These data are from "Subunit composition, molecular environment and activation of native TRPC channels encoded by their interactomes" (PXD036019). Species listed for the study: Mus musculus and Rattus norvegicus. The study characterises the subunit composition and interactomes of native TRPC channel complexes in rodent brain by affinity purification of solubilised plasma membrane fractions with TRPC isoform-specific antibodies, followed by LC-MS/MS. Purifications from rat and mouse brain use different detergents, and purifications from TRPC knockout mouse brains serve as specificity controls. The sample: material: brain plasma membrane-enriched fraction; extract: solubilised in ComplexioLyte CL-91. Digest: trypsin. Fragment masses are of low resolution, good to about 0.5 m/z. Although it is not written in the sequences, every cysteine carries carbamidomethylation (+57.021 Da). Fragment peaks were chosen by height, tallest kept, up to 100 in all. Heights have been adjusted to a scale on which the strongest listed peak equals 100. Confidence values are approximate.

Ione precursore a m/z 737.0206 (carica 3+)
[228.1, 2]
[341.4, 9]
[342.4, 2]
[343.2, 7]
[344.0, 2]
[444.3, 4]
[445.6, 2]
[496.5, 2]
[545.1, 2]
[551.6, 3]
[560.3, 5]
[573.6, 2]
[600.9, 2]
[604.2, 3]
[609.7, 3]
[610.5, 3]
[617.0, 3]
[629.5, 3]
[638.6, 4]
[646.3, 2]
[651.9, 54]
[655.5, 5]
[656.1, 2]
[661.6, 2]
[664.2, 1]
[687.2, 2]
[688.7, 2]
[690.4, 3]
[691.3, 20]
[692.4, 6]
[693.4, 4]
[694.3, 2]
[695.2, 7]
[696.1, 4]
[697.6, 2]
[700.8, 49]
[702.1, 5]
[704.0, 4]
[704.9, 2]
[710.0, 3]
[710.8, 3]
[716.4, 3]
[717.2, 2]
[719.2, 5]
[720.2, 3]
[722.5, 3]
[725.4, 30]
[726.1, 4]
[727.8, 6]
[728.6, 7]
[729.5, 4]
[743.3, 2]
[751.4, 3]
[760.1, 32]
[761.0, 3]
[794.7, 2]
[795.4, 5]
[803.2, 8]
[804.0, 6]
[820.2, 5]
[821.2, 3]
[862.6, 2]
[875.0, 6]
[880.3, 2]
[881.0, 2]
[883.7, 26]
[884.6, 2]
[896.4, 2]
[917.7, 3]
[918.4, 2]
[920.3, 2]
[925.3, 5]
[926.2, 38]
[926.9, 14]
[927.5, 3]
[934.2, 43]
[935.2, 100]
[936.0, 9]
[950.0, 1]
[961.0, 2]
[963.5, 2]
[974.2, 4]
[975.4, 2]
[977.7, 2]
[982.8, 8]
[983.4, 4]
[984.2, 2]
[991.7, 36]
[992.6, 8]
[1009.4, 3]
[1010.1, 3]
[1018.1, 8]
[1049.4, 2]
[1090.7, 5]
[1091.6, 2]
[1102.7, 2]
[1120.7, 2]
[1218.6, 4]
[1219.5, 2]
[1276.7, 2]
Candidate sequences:
  NLIPEHWSLGAGNESCTPAR	confident, 99%
Modified residues: only the fixed ones | Molecular formula: C94H145N29O31S | Monoisotopic mass: 2208.0382 Da | Mass error: +0.8 ppm | Intensity explained: 46% | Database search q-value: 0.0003 | From protein: Aquaporin-4 (Aqp4, A0A0G2K336) | Position in protein: 20-39 | Neutral mass: 2208.040 Da | Residues whose order the peaks leave open: N1-I3, P4-S8, G10-A11, N13-E14, P18-A19
Peak labels: 935.2 = y17^2+; 934.2 = b17^2+; 991.7 = y18^2+ or y9; 760.1 = b14^2+; 883.7 = b16^2+; 691.3 = y6; 926.9 = y17-17^2+; 341.4 = b3; 1018.1 = b19^2+; 803.2 = b15^2+ or y7-17; 343.2 = y3; 692.4 = y6 isotope; 560.3 = y11^2+; 1090.7 = b9; 638.6 = b12^2+; 1218.6 = b11; 444.3 = y4; 604.2 = y5; 617.0 = y12^2+; 1091.6 = b9 isotope; 1219.5 = b11 isotope